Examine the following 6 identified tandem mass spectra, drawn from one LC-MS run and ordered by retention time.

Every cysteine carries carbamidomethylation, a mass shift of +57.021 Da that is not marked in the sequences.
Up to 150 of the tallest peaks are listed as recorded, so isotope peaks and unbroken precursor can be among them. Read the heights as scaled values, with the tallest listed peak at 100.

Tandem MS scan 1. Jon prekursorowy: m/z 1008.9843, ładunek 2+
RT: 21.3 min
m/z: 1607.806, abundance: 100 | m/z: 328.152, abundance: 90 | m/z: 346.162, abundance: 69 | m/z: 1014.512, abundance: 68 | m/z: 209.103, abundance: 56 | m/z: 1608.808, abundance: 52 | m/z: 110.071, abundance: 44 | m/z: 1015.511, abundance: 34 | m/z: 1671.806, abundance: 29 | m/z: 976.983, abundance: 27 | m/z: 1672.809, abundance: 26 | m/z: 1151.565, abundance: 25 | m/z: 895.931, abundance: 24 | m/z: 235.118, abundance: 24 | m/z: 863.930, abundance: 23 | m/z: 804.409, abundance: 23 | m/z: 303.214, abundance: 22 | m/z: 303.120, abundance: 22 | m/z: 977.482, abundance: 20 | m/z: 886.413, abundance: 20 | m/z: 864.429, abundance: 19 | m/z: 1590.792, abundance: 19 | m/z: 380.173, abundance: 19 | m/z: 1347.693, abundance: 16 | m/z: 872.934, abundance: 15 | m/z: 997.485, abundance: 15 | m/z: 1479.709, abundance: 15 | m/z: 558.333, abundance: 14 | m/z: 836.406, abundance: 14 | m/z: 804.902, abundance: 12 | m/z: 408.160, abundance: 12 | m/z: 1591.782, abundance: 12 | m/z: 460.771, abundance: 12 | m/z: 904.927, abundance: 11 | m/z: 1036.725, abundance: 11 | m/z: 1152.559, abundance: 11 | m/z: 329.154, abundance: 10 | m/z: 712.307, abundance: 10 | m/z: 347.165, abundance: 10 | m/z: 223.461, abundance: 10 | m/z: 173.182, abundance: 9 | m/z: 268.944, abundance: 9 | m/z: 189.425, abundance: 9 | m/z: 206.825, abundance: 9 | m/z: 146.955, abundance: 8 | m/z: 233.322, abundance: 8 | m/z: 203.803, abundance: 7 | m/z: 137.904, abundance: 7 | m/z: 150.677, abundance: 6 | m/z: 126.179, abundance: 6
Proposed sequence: AHHPYM[Oxidation]IHPGFHTGDRK
P(correct): 90%
Monoisotopic mass: 2015.9537 Da
Share of listed intensity explained: 74%
Taxon: Prevotella intermedia
Assignments: 303.214 -> y2, 1014.512 -> y9, 1151.565 -> y10, 1671.806 -> y14, 836.406 -> y14++, 904.927 -> y15++, 209.103 -> b2, 346.162 -> b3, 997.485 -> y9-NH3, 1347.693 -> y12-CH4SO, 1607.806 -> y14-CH4SO, 804.409 -> y14-CH4SO++, 872.934 -> y15-CH4SO++, 895.931 -> y15-H2O++, 328.152 -> b3-H2O, 976.983 -> parent-CH4SO++, 235.118 -> internal HP, 329.154 -> internal GDR, 408.160 -> internal PYM[Oxidation], 110.071 -> imm H, 347.165 -> b3 isotope, 977.482 -> parent-CH4SO++ isotope, 1015.511 -> y9 isotope, 1152.559 -> y10 isotope, 1608.808 -> y14-CH4SO isotope, 1672.809 -> y14 isotope

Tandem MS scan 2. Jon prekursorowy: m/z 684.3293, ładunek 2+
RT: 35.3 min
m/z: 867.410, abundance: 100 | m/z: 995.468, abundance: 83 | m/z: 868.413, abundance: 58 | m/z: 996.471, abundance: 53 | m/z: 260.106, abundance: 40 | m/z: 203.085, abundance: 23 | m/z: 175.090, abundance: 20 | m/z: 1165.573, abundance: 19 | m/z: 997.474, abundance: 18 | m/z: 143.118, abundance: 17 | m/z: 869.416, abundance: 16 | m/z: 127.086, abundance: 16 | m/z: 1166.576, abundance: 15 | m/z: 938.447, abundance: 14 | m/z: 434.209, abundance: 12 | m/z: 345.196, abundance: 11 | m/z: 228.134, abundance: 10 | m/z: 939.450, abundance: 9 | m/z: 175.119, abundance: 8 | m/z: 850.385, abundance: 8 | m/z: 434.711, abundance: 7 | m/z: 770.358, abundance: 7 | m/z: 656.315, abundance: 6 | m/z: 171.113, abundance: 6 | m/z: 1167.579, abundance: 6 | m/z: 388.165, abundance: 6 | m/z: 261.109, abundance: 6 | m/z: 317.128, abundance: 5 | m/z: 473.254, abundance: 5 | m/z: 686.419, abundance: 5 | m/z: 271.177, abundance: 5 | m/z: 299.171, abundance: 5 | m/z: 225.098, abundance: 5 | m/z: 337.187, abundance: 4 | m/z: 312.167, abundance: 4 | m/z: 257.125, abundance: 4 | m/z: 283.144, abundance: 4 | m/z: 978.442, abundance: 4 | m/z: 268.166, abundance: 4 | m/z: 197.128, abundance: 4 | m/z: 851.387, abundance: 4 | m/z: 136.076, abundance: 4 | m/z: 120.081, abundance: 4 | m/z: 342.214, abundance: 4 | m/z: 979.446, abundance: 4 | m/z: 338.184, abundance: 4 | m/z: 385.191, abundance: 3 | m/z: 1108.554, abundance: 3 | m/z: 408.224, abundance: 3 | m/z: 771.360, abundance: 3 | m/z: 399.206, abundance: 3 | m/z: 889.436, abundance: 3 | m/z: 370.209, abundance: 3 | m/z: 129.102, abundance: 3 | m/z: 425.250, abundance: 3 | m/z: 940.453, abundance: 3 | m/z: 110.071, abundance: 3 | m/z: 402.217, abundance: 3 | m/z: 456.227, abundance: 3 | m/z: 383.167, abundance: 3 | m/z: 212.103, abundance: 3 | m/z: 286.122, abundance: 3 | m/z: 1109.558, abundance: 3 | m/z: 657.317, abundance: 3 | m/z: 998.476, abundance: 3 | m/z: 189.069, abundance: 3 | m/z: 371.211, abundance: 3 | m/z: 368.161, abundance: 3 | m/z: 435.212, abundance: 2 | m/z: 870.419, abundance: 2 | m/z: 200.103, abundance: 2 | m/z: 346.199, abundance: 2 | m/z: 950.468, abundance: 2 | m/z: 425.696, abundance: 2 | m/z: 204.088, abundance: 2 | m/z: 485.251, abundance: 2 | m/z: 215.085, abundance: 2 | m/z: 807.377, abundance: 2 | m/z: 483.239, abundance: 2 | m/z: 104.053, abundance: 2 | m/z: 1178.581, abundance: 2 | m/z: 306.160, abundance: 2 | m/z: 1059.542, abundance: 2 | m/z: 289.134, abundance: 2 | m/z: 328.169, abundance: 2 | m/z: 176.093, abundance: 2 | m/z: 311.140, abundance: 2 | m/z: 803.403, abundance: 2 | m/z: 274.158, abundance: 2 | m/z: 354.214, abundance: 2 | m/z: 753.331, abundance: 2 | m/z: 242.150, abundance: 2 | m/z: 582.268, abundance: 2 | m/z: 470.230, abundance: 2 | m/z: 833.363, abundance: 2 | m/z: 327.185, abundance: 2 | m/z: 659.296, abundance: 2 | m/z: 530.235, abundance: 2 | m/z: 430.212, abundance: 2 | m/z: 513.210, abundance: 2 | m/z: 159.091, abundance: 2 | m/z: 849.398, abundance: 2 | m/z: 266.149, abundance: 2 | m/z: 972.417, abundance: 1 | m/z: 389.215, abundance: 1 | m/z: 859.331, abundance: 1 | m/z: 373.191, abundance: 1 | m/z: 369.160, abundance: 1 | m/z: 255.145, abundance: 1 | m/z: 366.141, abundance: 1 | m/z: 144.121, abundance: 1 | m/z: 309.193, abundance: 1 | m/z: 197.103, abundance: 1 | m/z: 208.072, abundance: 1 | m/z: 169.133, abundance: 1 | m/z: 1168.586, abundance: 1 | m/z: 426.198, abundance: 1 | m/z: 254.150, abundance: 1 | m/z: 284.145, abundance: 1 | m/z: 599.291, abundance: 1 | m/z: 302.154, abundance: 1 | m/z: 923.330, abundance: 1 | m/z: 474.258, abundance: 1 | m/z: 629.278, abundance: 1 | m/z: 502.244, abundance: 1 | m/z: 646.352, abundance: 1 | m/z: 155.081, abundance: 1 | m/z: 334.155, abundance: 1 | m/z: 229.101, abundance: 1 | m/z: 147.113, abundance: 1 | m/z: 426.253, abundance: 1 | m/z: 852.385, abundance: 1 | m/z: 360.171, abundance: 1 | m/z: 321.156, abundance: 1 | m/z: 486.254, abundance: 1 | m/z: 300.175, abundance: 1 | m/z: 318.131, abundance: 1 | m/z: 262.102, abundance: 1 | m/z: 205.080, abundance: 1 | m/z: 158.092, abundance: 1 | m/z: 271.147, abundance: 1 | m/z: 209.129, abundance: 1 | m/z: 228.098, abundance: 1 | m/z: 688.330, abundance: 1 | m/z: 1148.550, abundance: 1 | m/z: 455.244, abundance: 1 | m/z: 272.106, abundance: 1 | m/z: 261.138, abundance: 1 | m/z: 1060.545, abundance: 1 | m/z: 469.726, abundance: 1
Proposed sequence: AMGIGAPNGNFYR
P(correct): 99%
Monoisotopic mass: 1366.6452 Da
Share of listed intensity explained: 79%
Assignments: 175.119 -> y1, 338.184 -> y2, 485.251 -> y3, 599.291 -> y4, 656.315 -> y5, 770.358 -> y6, 867.410 -> y7, 434.209 -> y7++, 938.447 -> y8, 469.726 -> y8++, 995.468 -> y9, 1108.554 -> y10, 1165.573 -> y11, 203.085 -> b2, 260.106 -> b3, 373.191 -> b4, 430.212 -> b5, 158.092 -> y1-NH3, 321.156 -> y2-NH3, 582.268 -> y4-NH3, 753.331 -> y6-NH3, 850.385 -> y7-NH3, 425.696 -> y7-NH3++, 978.442 -> y9-NH3, 1148.550 -> y11-NH3, 483.239 -> b6-H2O, 175.090 -> a2, 345.196 -> a4, 402.217 -> a5, 143.118 -> internal GI-CO, 171.113 -> internal GI, 189.069 -> internal MG, 212.103 -> internal PN, 228.134 -> internal GIG, 242.150 -> internal IGA, 283.144 -> internal FY-CO, 299.171 -> internal GIGA, 302.154 -> internal MGI, 311.140 -> internal FY, 383.167 -> internal PNGN, 530.235 -> internal PNGNF, 104.053 -> imm M, 120.081 -> imm F, 136.076 -> imm Y, 144.121 -> internal GI-CO isotope, 176.093 -> a2 isotope, 204.088 -> b2 isotope, 261.109 -> b3 isotope, 284.145 -> internal FY-CO isotope, 300.175 -> internal GIGA isotope, 346.199 -> a4 isotope, 426.198 -> y7-NH3++ isotope, 434.711 -> y7++ isotope, 435.212 -> y7++ 2nd isotope, 486.254 -> y3 isotope, 657.317 -> y5 isotope, 771.360 -> y6 isotope, 851.387 -> y7-NH3 isotope, 852.385 -> y7-NH3 2nd isotope, 868.413 -> y7 isotope, 869.416 -> y7 2nd isotope, 870.419 -> y7 3rd isotope, 939.450 -> y8 isotope, 940.453 -> y8 2nd isotope, 979.446 -> y9-NH3 isotope, 996.471 -> y9 isotope, 997.474 -> y9 2nd isotope, 998.476 -> y9 3rd isotope, 1109.558 -> y10 isotope, 1166.576 -> y11 isotope, 1167.579 -> y11 2nd isotope, 1168.586 -> y11 3rd isotope

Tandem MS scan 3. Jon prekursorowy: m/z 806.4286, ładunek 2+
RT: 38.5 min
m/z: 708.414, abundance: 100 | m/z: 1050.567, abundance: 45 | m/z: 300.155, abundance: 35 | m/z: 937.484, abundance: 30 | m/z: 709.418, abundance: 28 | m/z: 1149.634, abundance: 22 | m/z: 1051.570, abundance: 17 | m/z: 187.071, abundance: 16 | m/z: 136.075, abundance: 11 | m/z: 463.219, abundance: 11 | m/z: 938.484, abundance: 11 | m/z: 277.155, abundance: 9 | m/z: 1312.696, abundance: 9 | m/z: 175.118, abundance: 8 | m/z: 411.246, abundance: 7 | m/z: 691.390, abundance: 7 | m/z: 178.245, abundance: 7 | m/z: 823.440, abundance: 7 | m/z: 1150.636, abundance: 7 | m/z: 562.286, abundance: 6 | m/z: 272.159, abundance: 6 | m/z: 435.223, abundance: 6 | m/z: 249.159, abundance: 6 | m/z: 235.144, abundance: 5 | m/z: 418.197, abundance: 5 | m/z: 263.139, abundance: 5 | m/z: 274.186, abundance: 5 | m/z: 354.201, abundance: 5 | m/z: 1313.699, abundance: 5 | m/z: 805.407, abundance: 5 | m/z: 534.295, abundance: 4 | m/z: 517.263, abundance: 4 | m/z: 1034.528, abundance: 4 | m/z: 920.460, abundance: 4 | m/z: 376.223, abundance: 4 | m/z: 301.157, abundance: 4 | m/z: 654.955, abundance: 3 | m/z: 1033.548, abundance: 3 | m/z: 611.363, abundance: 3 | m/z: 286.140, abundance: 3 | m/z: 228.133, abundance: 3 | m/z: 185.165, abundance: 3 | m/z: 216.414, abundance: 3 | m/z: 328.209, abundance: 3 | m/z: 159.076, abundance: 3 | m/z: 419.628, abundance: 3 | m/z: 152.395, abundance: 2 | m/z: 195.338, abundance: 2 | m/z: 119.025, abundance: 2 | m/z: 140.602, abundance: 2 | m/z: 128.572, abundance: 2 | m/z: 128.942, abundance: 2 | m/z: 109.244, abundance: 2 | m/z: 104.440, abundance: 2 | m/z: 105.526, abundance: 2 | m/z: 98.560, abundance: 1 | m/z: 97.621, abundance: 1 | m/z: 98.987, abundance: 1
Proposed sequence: GELYVLNDPSLHVR
P(correct): 99%
Monoisotopic mass: 1610.8417 Da
Share of listed intensity explained: 87%
Assignments: 175.118 -> y1, 274.186 -> y2, 411.246 -> y3, 611.363 -> y5, 708.414 -> y6, 823.440 -> y7, 937.484 -> y8, 1050.567 -> y9, 1149.634 -> y10, 1312.696 -> y11, 187.071 -> b2, 300.155 -> b3, 463.219 -> b4, 562.286 -> b5, 691.390 -> y6-NH3, 920.460 -> y8-NH3, 1033.548 -> y9-NH3, 159.076 -> a2, 272.159 -> a3, 435.223 -> a4, 534.295 -> a5, 228.133 -> internal LN, 235.144 -> internal YV-CO, 249.159 -> internal LY-CO, 263.139 -> internal YV, 277.155 -> internal LY, 376.223 -> internal LYV, 136.075 -> imm Y, 301.157 -> b3 isotope, 709.418 -> y6 isotope, 938.484 -> y8 isotope, 1051.570 -> y9 isotope, 1150.636 -> y10 isotope, 1313.699 -> y11 isotope

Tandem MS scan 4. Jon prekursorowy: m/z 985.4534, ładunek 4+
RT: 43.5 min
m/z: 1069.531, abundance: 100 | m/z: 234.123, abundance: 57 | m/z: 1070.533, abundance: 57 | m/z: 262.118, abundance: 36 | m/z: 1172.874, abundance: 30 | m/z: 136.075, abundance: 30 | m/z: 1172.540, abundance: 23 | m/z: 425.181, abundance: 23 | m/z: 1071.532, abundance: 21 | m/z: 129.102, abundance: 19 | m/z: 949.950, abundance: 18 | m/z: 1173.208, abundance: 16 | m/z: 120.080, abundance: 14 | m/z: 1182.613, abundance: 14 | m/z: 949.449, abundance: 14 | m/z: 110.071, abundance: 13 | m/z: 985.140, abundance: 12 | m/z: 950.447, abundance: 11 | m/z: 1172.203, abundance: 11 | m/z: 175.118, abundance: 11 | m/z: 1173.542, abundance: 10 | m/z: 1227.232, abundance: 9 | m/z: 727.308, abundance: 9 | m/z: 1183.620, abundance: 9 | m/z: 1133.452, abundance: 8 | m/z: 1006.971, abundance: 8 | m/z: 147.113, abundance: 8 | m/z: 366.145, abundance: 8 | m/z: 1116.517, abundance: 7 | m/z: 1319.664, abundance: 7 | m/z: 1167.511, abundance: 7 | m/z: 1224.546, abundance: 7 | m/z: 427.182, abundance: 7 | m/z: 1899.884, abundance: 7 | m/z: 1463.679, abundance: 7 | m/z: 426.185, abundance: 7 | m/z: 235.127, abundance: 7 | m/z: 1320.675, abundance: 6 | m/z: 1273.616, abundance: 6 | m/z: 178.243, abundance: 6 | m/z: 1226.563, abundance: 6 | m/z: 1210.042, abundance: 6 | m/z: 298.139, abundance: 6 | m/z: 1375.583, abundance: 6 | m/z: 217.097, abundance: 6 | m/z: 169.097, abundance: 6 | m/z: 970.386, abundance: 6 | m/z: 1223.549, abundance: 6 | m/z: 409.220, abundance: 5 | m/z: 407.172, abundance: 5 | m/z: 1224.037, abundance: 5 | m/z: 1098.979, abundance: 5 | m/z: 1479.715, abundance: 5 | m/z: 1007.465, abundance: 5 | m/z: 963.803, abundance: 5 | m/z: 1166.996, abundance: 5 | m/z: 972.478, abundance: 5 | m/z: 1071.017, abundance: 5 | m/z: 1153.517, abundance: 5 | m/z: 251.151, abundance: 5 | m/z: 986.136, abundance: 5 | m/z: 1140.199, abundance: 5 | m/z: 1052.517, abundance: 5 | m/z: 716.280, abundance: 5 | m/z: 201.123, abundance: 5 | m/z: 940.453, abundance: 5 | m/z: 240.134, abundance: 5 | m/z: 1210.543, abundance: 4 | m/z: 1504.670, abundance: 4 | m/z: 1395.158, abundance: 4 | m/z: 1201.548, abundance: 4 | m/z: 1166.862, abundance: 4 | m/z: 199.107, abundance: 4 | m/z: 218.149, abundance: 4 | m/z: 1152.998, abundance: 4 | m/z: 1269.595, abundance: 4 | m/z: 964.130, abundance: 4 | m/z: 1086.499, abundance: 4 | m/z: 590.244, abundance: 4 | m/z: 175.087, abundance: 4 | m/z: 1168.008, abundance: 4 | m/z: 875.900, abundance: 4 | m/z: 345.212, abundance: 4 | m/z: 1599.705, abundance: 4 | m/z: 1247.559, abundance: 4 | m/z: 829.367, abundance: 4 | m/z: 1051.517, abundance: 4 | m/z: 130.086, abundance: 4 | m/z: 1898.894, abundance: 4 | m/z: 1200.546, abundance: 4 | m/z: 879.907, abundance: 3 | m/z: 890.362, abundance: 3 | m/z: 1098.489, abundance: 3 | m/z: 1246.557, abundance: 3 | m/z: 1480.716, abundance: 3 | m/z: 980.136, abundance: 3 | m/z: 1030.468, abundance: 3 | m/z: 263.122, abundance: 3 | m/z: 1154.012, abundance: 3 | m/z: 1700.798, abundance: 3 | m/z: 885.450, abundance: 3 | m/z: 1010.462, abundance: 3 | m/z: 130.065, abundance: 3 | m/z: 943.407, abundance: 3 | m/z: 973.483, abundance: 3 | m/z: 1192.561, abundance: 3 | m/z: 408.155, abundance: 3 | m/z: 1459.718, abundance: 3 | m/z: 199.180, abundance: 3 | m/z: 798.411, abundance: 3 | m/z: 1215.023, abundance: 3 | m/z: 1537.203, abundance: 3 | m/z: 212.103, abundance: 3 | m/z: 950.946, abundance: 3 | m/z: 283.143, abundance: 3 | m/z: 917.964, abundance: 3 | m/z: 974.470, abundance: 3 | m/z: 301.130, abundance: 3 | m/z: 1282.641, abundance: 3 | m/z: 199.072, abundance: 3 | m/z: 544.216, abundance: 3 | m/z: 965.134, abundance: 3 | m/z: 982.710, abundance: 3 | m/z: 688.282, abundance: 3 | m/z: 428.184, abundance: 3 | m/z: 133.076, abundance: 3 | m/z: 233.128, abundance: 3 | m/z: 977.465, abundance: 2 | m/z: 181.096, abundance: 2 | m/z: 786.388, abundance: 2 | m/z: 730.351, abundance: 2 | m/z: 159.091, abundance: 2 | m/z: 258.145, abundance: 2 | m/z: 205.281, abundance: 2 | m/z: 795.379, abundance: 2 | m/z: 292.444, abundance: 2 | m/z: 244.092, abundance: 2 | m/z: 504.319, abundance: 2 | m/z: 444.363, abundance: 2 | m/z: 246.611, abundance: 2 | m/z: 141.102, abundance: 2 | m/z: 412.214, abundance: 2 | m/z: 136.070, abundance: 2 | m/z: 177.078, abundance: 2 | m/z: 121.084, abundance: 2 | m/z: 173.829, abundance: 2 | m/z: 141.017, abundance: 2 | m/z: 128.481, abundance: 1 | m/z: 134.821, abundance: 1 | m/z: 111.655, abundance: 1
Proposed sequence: NFYPAEEYHQDYLEKNPTGYCHLPSSLFEYAR
P(correct): 90%
Monoisotopic mass: 3937.7682 Da
Share of listed intensity explained: 63%
Assignments: 175.118 -> y1, 409.220 -> y3, 798.411 -> y6, 885.450 -> y7, 972.478 -> y8, 1069.531 -> y9, 1182.613 -> y10, 1319.664 -> y11, 1479.715 -> y12, 949.449 -> y16++, 1172.203 -> y29+++, 1226.563 -> y30+++, 262.118 -> b2, 425.181 -> b3, 1051.517 -> y9-H2O, 940.453 -> y16-H2O++, 407.172 -> b3-H2O, 408.155 -> b3-NH3, 234.123 -> a2, 141.102 -> internal PA-CO, 169.097 -> internal PA, 181.096 -> internal PT-H2O, 199.107 -> internal PT, 201.123 -> internal SL, 212.103 -> internal NP, 240.134 -> internal EK-H2O, 244.092 -> internal QD, 251.151 -> internal HL, 258.145 -> internal EK, 298.139 -> internal PAE, 301.130 -> internal YH, 427.182 -> internal PAEE, 544.216 -> internal YHQD, 590.244 -> internal PAEEY, 716.280 -> internal PTGYCH, 727.308 -> internal PAEEYH, 110.071 -> imm H, 120.080 -> imm F, 136.075 -> imm Y, 121.084 -> imm F isotope, 235.127 -> a2 isotope, 263.122 -> b2 isotope, 426.185 -> b3 isotope, 428.184 -> internal PAEE isotope, 949.950 -> y16++ isotope, 950.447 -> y16++ 2nd isotope, 950.946 -> y16++ 3rd isotope, 973.483 -> y8 isotope, 1052.517 -> y9-H2O isotope, 1070.533 -> y9 isotope, 1071.532 -> y9 2nd isotope, 1172.540 -> y29+++ isotope, 1172.874 -> y29+++ 2nd isotope, 1173.208 -> y29+++ 3rd isotope, 1183.620 -> y10 isotope, 1320.675 -> y11 isotope, 1480.716 -> y12 isotope

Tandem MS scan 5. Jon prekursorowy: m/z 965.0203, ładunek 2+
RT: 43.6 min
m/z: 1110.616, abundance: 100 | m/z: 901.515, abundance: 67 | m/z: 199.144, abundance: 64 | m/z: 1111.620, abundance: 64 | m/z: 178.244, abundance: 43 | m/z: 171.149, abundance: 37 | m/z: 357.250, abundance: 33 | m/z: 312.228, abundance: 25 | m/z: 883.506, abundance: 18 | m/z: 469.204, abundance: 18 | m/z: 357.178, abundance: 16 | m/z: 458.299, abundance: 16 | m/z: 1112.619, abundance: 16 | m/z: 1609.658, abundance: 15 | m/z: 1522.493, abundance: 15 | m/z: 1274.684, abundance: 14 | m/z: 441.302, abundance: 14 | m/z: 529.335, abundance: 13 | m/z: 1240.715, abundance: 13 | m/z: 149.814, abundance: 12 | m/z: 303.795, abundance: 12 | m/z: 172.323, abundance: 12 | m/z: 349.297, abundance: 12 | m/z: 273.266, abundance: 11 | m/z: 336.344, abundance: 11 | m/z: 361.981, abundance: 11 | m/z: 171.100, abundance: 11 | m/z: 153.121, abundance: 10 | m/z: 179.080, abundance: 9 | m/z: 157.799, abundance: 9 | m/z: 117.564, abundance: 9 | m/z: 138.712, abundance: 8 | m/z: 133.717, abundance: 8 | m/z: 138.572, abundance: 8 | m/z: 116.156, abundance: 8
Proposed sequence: VVLAGDTYPADNALATPLK
P(correct): 85%
Also possible: other (confidence 15%)
Monoisotopic mass: 1928.0255 Da
Share of listed intensity explained: 53%
Assignments: 357.250 -> y3, 458.299 -> y4, 529.335 -> y5, 1110.616 -> y11, 199.144 -> b2, 312.228 -> b3, 171.149 -> a2, 357.178 -> internal LAGD, 469.204 -> internal PADNA, 1111.620 -> y11 isotope, 1112.619 -> y11 2nd isotope

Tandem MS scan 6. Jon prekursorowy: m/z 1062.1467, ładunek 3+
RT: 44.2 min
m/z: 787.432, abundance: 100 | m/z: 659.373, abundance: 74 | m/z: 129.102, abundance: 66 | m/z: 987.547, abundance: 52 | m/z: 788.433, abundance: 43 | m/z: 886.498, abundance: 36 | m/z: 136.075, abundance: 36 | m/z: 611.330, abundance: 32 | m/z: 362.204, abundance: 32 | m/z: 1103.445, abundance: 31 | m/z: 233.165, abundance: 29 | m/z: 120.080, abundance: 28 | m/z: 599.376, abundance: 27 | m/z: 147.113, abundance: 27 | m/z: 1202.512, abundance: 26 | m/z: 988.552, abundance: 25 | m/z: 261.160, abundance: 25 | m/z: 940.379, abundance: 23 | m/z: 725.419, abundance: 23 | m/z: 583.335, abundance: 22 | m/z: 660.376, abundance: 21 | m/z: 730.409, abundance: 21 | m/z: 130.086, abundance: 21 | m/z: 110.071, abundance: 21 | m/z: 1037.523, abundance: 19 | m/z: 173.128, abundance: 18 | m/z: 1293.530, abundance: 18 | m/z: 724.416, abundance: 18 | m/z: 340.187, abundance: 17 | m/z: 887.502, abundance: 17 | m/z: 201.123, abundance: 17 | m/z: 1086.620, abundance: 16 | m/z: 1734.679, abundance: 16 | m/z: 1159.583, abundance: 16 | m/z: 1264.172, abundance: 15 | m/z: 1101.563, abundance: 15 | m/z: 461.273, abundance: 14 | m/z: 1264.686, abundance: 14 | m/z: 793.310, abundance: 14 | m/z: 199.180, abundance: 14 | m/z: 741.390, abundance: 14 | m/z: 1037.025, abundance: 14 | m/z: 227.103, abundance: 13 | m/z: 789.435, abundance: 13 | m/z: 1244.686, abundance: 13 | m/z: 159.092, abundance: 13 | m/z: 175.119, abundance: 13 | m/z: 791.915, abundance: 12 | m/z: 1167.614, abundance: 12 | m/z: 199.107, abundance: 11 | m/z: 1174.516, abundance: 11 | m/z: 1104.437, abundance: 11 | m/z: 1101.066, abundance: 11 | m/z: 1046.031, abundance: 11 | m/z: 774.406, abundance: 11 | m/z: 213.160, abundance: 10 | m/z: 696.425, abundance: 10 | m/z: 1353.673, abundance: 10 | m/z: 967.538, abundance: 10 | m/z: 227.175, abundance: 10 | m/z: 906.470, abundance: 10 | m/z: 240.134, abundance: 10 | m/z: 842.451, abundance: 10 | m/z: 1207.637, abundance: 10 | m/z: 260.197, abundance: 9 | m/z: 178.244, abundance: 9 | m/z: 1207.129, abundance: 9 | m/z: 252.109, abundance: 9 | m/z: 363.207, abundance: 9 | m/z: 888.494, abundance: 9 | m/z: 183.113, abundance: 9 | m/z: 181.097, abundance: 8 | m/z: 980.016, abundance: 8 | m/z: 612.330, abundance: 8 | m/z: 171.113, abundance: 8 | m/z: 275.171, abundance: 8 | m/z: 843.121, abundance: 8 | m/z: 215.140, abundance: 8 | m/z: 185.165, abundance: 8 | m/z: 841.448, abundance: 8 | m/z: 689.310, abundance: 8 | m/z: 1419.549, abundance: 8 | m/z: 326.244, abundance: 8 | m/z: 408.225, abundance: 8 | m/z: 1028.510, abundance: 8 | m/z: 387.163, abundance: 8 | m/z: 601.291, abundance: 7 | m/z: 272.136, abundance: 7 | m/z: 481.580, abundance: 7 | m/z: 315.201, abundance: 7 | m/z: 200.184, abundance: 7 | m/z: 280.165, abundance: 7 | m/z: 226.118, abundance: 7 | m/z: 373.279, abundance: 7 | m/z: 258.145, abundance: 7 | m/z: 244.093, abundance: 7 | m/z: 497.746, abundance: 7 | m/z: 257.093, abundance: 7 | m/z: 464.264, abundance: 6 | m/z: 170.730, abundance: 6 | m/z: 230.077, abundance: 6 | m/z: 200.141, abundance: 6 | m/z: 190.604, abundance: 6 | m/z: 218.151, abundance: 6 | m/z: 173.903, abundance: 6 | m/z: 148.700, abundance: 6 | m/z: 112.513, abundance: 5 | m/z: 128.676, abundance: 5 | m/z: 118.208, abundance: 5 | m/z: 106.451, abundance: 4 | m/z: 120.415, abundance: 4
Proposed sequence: RDDENYFYVGCWEYKGSDTAEPELIK
P(correct): 99%
Monoisotopic mass: 3183.4131 Da
Share of listed intensity explained: 25%
Taxon: Prevotella intermedia
Assignments: 147.113 -> y1, 260.197 -> y2, 373.279 -> y3, 599.376 -> y5, 1159.583 -> y11, 272.136 -> b2, 387.163 -> b3, 793.310 -> b6, 940.379 -> b7, 1103.445 -> b8, 1202.512 -> b9, 1734.679 -> b13, 1293.530 -> b21++, 129.102 -> y1-H2O, 130.086 -> y1-NH3, 1174.516 -> a9, 340.187 -> internal PEL, 120.080 -> imm F, 136.075 -> imm Y, 159.092 -> imm W

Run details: The specimen is from Prevotella intermedia ATCC 25611 = DSM 20706. Experimental condition: strain: ATCC 25611; medium: brain-heart infusion and tryptic soy broth with hemin, vitamin K and cysteine; time: 24 h growth. Enzymatic digestion was performed using trypsin. Which instrument? Orbitrap Fusion Lumos.